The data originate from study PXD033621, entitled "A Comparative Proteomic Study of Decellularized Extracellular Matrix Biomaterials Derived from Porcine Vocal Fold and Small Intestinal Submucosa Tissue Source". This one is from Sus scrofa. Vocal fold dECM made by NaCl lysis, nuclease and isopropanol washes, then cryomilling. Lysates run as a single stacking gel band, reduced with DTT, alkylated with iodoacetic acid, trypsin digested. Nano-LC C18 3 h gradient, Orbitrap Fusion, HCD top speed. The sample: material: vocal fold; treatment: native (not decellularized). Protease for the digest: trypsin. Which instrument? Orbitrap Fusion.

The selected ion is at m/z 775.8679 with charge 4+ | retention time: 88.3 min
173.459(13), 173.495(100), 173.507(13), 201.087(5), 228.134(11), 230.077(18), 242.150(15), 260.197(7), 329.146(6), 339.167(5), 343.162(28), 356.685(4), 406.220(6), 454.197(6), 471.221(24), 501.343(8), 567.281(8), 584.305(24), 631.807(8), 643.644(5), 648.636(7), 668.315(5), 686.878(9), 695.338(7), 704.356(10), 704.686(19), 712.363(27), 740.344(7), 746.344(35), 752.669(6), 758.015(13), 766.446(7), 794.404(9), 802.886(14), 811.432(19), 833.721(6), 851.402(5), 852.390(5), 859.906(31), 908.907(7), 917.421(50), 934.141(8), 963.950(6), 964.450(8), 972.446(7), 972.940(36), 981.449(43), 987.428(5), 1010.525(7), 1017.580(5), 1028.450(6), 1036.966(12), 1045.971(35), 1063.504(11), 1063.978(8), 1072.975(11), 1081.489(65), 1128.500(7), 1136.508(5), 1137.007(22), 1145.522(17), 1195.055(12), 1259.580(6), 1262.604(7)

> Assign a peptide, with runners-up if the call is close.
NDLQLQVQAEQDNLNDAEERC[Carboxymethyl]DQLIK [secure, 99%]

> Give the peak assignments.
260.197 = y_2 | 501.343 = y_4 | 1262.604 = y_10 | 631.807 = y_10++ | 746.344 = y_12++ | 802.886 = y_13++ | 859.906 = y_14++ | 917.421 = y_15++ | 981.449 = y_16++ | 1045.971 = y_17++ | 1081.489 = y_18++ | 1145.522 = y_19++ | 1195.055 = y_20++ | 230.077 = b_2 | 343.162 = b_3 | 471.221 = b_4 | 584.305 = b_5 | 712.363 = b_6 | 811.432 = b_7 | 1010.525 = b_9 | 908.907 = y_15-NH3++ | 972.446 = y_16-H2O++ | 972.940 = y_16-NH3++ | 1036.966 = y_17-H2O++ | 1072.975 = y_18-NH3++ | 1136.508 = y_19-H2O++ | 1137.007 = y_19-NH3++ | 454.197 = b_4-NH3 | 567.281 = b_5-NH3 | 695.338 = b_6-NH3 | 794.404 = b_7-NH3 | 201.087 = int AE | 228.134 = int QV | 242.150 = int LQ | 329.146 = int QAE

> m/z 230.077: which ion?
mz=230.077; ion=b_2; description=the first 2 residues (ND), charge 1+

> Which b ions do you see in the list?
b2, b3, b4, b5, b6, b7 and b9.

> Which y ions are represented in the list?
y2, y4, y10, y12, y13, y14, y15, y16, y17, y18, y19 and y20.